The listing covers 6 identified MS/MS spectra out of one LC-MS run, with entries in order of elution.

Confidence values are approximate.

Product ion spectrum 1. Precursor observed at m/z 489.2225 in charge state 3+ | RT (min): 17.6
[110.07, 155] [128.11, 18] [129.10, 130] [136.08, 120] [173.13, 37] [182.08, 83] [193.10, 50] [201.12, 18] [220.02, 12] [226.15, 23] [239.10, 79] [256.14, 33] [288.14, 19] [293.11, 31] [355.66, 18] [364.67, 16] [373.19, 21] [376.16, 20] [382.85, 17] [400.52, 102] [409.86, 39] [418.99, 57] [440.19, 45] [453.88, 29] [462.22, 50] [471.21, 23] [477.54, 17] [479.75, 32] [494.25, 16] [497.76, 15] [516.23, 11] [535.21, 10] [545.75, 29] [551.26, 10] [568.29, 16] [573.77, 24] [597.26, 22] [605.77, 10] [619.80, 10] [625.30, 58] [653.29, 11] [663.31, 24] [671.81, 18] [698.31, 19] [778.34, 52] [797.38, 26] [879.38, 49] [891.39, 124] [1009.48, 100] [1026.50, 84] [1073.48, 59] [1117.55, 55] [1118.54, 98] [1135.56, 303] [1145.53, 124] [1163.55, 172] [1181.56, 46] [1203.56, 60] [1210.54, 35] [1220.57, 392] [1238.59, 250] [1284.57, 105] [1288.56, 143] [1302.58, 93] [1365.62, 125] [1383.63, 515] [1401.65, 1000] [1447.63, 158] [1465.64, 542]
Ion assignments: 182.08 y1 +Y, 239.10 y2 +G, 376.16 y3 +H, 891.39 y9, 288.14 b4^2, 545.75 b10^2, 1284.57 b12 +HG, 1026.50 b10-64, 1073.48 b10-17, 1163.55 b11-64, 1210.54 b11-17, 605.77 b11-17^2, 1220.57 b12-64, 136.08 imm. Y
Shortlist:
- RM[Oxidation]RDGRGMGGHGY - 0.85
- none of these - 0.15
Calculated mass: 1464.6463 Da; Intensity explained: 21%

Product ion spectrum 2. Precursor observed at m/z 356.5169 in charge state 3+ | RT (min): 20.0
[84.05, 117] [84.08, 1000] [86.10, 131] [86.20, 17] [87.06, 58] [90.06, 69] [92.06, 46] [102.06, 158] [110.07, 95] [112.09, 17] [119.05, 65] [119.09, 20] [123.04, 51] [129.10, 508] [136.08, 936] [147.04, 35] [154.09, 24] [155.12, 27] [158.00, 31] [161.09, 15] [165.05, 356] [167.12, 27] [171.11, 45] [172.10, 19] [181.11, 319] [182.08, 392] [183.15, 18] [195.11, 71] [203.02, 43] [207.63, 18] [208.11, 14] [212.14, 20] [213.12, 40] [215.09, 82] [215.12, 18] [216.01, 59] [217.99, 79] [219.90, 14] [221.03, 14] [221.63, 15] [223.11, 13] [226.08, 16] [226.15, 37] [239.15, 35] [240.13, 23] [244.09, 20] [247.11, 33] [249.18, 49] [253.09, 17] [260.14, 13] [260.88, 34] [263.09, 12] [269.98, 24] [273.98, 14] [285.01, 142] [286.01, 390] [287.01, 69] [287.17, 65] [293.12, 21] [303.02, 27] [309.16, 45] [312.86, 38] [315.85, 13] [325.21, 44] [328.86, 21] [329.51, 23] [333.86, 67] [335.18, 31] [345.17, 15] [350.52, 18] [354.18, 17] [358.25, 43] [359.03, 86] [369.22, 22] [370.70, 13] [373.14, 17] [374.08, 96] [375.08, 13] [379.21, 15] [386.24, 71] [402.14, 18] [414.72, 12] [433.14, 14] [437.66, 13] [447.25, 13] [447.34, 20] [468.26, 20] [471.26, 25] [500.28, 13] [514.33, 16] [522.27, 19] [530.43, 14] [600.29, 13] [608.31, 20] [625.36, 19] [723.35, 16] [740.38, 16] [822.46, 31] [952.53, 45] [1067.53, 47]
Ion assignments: 182.08 y1 +Y, 287.17 b3 +KSA, 386.24 b4 +V, 514.33 b5 +K, 379.21 b7^2 +NE, 293.12 y2-18, 370.70 b7-17^2, 358.25 a4, 1067.53 prec, 373.14 int(NEE), 84.05 imm. E-18, 84.08 imm. K-17, 87.06 imm. N, 102.06 imm. E, 136.08 imm. Y
Shortlist:
- KSAVKNEEY - 0.98
Calculated mass: 1066.5295 Da; Intensity explained: 41%

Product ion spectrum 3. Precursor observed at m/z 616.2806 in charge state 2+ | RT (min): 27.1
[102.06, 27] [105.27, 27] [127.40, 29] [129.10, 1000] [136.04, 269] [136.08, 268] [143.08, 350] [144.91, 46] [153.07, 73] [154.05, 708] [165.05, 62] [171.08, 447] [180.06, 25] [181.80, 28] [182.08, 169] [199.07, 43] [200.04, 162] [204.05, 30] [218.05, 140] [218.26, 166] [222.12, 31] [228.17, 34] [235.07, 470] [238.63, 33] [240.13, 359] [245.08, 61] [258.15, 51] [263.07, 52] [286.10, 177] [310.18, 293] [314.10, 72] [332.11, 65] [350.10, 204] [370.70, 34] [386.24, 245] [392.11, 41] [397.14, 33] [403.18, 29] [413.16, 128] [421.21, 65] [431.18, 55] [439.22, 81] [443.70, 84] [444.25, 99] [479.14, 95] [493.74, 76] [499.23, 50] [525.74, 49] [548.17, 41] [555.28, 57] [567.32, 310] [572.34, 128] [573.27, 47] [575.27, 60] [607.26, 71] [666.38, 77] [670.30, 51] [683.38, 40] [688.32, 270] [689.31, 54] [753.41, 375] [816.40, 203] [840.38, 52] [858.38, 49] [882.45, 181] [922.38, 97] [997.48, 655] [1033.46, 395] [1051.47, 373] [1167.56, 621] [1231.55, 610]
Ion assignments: 182.08 y1 +Y, 310.18 y2 +K, 439.22 y3 +E, 567.32 y4 +K, 666.38 y5 +V, 753.41 y6 +S, 882.45 y7 +E, 997.48 y8 +D, 235.07 b2 +SM[Oxidation], 350.10 b3 +D, 479.14 b4 +E, 922.38 b8, 525.74 b9^2 +K, 421.21 y3-18, 171.08 b2-64, 286.10 b3-64, 548.17 b5-18, 858.38 b8-64, 1033.46 b9-17, 607.26 prec-18^2, 1231.55 prec, 314.10 int(DES-18), 332.11 int(DES), 392.11 int(M[Oxidation]DE), 431.18 int(DESV), 444.25 int(ESVK), 102.06 imm. E, 136.08 imm. Y
Shortlist:
- SM[Oxidation]DESVKEKY - 0.99
Calculated mass: 1230.5438 Da; Intensity explained: 46%

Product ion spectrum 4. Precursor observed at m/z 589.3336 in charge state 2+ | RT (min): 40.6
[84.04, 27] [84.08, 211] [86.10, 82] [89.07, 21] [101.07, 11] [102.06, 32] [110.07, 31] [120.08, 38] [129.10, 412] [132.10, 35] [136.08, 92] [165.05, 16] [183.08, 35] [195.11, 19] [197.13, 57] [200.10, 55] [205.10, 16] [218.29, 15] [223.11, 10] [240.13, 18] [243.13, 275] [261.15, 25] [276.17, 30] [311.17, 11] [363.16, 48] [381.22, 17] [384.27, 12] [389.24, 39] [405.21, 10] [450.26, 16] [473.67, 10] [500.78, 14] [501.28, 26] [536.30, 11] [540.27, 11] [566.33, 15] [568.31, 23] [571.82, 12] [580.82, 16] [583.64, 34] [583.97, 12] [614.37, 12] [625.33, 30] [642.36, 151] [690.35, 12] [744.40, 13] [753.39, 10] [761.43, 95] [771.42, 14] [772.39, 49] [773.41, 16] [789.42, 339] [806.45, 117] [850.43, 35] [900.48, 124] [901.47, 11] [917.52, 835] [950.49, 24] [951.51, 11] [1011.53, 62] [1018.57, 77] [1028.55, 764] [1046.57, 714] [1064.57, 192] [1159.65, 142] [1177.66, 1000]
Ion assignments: 132.10 y1 +L, 261.15 y2 +E, 389.24 y3 +K, 536.30 y4 +F, 950.49 y7 +REE, 384.27 b3 +KVR, 642.36 b5 +EE, 789.42 b6 +F, 917.52 b7 +K, 1046.57 b8 +E, 243.13 y2-18, 625.33 b5-17, 771.42 b6-18, 772.39 b6-17, 900.48 b7-17, 450.26 b7-18^2, 1028.55 b8-18, 614.37 a5, 761.43 a6, 1018.57 a8, 580.82 prec-17^2, 1177.66 prec, 276.17 int(FK), 405.21 int(EFK), 84.04 imm. E-18, 84.08 imm. K-17, 86.10 imm. L/I, 102.06 imm. E, 120.08 imm. F
Shortlist:
- KVREEFKEL - 0.99
Calculated mass: 1176.6503 Da; Intensity explained: 75%

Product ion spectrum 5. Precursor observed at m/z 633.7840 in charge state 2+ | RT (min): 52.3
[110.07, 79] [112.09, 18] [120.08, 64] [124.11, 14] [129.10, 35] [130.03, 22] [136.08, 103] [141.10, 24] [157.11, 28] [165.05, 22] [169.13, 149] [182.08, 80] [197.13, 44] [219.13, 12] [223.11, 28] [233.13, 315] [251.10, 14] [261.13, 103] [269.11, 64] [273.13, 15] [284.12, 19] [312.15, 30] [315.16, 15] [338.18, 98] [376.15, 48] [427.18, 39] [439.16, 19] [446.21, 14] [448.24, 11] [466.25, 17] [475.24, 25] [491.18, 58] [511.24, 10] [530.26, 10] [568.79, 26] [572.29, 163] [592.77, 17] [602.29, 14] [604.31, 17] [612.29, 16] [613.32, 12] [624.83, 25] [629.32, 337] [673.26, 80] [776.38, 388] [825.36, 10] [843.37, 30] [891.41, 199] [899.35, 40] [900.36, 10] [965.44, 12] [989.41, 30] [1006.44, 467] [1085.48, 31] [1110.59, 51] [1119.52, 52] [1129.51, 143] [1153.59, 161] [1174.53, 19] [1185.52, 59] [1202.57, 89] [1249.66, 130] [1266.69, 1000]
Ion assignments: 182.08 y1 +Y, 338.18 y2 +R, 475.24 y3 +H, 572.29 y4 +P, 629.32 y5 +G, 315.16 y5^2, 776.38 y6 +F, 891.41 y7 +D, 446.21 y7^2, 1006.44 y8 +D, 1119.52 y9 +L, 261.13 b2 +M[Oxidation]L, 376.15 b3 +D, 491.18 b4 +D, 1085.48 b9, 612.29 y5-17, 989.41 y8-17, 197.13 b2-64, 312.15 b3-64, 427.18 b4-64, 233.13 a2, 448.24 int(GPHR), 110.07 imm. H, 112.09 imm. R-17, 120.08 imm. F, 136.08 imm. Y
Shortlist:
- M[Oxidation]LDDFGPHRY - 0.99
Calculated mass: 1265.5499 Da; Intensity explained: 54%

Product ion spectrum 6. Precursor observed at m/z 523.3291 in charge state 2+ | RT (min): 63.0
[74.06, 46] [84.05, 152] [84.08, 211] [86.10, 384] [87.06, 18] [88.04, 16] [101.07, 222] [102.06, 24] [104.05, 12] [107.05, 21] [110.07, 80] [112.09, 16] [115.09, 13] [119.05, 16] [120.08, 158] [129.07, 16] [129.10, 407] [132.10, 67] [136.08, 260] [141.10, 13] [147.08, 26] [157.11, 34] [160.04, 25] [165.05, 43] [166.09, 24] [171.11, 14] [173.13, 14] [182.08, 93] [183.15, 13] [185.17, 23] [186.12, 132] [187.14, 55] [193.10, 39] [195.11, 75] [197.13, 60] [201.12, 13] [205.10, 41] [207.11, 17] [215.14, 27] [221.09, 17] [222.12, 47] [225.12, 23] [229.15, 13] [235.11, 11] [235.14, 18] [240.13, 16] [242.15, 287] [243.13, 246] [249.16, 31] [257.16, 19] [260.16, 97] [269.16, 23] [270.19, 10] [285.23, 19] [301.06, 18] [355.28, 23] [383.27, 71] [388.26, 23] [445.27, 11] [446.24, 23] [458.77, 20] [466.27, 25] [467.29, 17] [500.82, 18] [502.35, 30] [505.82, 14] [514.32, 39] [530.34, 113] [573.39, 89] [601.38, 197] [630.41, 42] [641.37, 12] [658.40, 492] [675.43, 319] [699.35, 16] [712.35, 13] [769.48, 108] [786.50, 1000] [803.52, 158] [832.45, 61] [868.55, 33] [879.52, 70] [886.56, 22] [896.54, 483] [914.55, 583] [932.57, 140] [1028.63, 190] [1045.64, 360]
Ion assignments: 132.10 y1 +L, 260.16 y2 +Q, 388.26 y3 +K, 445.27 y4 +G, 270.19 b2 +RL, 383.27 b3 +I, 530.34 b4 +F, 601.38 b5 +A, 658.40 b6 +G, 786.50 b7 +K, 914.55 b8 +Q, 242.15 y2-18, 243.13 y2-17, 257.16 b4-17^2, 641.37 b6-17, 769.48 b7-17, 896.54 b8-18, 355.28 a3, 502.35 a4, 573.39 a5, 630.41 a6, 886.56 a8, 514.32 prec-18^2, 1045.64 prec, 129.07 int(AG), 186.12 int(GK), 84.05 imm. Q-17, 84.08 imm. K-17, 86.10 imm. L/I, 101.07 imm. Q, 112.09 imm. R-17, 120.08 imm. F
Shortlist:
- RLIFAGKQL - 0.99
Calculated mass: 1044.6444 Da; Intensity explained: 66%

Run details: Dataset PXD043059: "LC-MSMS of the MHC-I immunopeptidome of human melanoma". Sample from Homo sapiens. Tissue or cell lysis in CHAPS buffer, MHC I immunoprecipitation with W6/32 antibody beads, acid elution, C18 stage-tip peptide isolation; nanoLC-MS/MS on Orbitrap (Q Exactive HF / HF-X), positive mode, data-dependent acquisition. Recorded for this sample: extract: MHC class I immunoprecipitated peptides. The experiment did not involve protease digestion of the sample.